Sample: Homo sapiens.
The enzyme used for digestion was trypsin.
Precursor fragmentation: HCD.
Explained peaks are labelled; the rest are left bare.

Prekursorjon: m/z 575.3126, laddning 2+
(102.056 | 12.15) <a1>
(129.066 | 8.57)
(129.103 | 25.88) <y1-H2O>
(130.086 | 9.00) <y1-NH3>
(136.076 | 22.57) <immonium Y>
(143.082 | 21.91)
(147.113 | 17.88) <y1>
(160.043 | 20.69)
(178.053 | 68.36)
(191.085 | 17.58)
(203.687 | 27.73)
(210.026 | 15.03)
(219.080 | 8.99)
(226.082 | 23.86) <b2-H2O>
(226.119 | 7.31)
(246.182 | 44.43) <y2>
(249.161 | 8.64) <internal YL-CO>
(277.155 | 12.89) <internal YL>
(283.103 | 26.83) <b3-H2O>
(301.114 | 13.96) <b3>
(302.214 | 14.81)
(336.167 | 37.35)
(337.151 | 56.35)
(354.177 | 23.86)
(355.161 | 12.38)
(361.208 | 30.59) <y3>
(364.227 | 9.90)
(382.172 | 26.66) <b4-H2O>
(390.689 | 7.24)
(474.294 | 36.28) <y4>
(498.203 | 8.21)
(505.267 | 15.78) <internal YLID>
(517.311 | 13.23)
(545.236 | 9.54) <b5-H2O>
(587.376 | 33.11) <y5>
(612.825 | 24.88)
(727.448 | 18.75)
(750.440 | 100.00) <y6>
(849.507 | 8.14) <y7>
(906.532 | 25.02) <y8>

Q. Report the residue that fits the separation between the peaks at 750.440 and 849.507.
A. Delta = 99.067; match: valine (V) (residue mass 99.068).

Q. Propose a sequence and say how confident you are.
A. ENGVYLIDVK [very strong]

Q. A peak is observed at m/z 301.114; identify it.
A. m/z 301.114 is assigned as b3, that is, the first 3 residues (ENG), charge 1+.

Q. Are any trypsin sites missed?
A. It has none.